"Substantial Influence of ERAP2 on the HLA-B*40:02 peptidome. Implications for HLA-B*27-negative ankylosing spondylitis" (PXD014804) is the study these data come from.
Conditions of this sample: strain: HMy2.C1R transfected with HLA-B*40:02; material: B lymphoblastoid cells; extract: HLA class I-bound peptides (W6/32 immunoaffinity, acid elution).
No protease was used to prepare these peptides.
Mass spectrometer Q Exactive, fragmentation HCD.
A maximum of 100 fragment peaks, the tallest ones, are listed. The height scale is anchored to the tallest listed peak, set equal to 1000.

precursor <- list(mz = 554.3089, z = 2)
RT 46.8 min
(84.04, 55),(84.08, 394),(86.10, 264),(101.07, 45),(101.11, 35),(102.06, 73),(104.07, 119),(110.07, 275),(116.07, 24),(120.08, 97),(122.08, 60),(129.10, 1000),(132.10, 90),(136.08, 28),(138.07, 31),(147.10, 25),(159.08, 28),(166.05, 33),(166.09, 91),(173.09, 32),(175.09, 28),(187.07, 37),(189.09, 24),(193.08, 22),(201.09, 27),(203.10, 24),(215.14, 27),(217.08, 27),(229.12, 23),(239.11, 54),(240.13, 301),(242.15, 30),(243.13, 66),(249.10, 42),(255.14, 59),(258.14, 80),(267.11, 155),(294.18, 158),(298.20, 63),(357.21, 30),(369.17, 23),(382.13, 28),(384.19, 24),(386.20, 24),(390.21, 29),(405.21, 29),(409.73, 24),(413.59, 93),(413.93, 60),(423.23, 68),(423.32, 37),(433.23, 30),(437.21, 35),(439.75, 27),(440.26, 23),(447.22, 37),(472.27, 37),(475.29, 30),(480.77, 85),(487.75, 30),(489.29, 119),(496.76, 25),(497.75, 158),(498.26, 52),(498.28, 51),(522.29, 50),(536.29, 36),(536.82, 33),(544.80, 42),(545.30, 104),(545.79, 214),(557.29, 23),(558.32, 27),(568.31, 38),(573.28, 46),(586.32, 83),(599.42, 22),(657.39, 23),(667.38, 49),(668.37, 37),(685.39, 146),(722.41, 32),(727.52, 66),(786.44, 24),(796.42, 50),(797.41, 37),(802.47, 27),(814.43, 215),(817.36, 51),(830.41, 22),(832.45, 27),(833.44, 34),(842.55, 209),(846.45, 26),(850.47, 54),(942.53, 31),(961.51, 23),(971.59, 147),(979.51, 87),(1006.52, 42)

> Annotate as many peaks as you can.
y1 = 166.09, y2 = 294.18, y3 = 423.23, y4 = 522.29, y6 = 722.41, y7 = 850.47, y8 = 979.51, b2 = 258.14, b3 = 386.20, b5 = 586.32, b6 = 685.39, b7 = 814.43, b8 = 942.53, y3-H2O = 405.21, y7-H2O = 832.45, y7-NH3 = 833.44, y8-H2O = 961.51, b2-H2O = 240.13, b3-NH3 = 369.17, b5-H2O = 568.31, b6-H2O = 667.38, b6-NH3 = 668.37, b7-H2O = 796.42, b7-NH3 = 797.41, a1 = 101.11, a5 = 558.32, a6 = 657.39, a7 = 786.44, precursor-H2O^2 = 545.30, precursor-NH3^2 = 545.79, internal-VEK = 357.21, immonium E-H2O = 84.04, immonium K-NH3 = 84.08, immonium L/I = 86.10, immonium Q = 101.07, immonium E = 102.06, immonium F = 120.08

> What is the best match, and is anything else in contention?
KEQSIVEKF [99%]

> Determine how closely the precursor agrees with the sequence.
The computed m/z is 554.3059; the error is therefore +5.5 ppm.

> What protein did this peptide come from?
N(6)-adenosine-methyltransferase catalytic subunit METTL3 (METTL3, Q86U44), residues 256 to 264.

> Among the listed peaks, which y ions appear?
y1, y2, y3, y4, y6, y7 and y8.

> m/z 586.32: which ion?
The peak at m/z 586.32 comes from b5, that is, the first 5 residues (KEQSI), charge 1+.